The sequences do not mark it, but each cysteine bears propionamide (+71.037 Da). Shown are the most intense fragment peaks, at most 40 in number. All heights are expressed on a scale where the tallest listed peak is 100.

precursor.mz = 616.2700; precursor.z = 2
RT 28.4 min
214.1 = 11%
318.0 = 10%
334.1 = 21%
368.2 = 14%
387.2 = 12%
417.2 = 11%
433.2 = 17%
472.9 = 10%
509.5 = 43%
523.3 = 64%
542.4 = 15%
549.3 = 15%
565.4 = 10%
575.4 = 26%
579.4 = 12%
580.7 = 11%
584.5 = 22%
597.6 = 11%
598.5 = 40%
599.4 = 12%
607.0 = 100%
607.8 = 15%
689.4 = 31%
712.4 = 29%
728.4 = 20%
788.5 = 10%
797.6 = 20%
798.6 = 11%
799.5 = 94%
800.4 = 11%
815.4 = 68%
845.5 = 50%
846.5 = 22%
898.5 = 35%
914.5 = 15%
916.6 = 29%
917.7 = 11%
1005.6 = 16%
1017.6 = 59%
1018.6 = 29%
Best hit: ADM(ox)VSYEAMAK
Probability correct: 0.65
Other possibilities: ADMVSYEAM(ox)AK (0.35)
Observed mass: 1230.525 Da
Explained peaks for the leading candidate:
m/z 334.1: b3
m/z 433.2: b4
m/z 523.3: y9^2
m/z 549.3: y5
m/z 580.7: y10^2
m/z 607.0: parent-18^2
m/z 712.4: y6
m/z 799.5: y7
m/z 800.4: y7+i
m/z 898.5: y8

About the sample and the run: Experimental condition: run type: fraction series; organism: Methanosaeta and Candidatus Velamenicoccus archaeovorus (enrichment culture); material: cells; medium: methanogenic medium with limonene as carbon source; fraction: gel slice 10. Protease for the digest: trypsin. Acquired on LTQ Orbitrap Velos with CID. Fragment tolerance: 0.5 m/z.